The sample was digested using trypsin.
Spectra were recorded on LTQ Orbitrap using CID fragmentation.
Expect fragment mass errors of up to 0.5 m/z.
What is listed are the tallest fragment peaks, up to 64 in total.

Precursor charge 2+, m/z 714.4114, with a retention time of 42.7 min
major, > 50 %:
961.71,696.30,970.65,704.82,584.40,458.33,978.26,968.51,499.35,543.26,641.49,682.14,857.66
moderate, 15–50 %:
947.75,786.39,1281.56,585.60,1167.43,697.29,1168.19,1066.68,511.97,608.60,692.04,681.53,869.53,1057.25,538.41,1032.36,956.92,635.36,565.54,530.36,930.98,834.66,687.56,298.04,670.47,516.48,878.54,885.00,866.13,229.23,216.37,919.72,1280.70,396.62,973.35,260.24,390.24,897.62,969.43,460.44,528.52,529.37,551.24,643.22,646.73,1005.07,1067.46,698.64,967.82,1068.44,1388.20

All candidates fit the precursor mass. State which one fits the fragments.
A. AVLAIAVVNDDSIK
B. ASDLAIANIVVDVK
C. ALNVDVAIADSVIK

Selected: B, ASDLAIANIVVDVK. Ion types: b and y; matched: 3 for A, 10 for B and 5 for C.

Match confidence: firm
Ion assignments:
- 460.44: y4
- 786.39: y7
- 857.66: y8
- 970.65: y9
- 635.36: y12++
- 458.33: b5
- 869.53: b9
- 968.51: b10
- 1281.56: b13
- 229.23: y2-NH3
- 969.43: b10 iso1